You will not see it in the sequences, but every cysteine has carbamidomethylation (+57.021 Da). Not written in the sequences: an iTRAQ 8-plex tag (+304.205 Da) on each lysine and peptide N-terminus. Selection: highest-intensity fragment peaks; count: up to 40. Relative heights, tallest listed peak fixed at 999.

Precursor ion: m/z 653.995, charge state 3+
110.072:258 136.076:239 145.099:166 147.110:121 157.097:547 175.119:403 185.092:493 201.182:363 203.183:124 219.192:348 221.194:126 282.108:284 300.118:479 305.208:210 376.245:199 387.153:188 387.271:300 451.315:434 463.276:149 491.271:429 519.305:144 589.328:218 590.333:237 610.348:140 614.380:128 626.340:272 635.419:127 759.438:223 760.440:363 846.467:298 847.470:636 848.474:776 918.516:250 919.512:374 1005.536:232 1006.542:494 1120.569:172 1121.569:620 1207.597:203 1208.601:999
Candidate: ASFCQTFSEM[Oxidation]K
Confidence: 90%
Modifications: oxidation on M10
Elemental formula: C71[13C]14H134N20[15N]2O26S2
Calculated monoisotopic mass: 1958.9691 Da
Intensity explained: 7%
Bonds covered: 4 of 10
Precursor neutral mass: 1958.963 Da
Order not fixed by the main ion series: C4-M10
Peak labels:
376.25	b1+
451.32	y1+
463.28	b2+
610.35	b3+

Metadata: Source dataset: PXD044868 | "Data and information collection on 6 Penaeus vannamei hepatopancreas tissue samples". Source species: Penaeus vannamei. Sample details: material: hepatopancreas; treatment: white spot syndrome virus infection; time: 12 h post infection. Proteins were subjected to digestion with trypsin. Spectrometer: Q Exactive HF.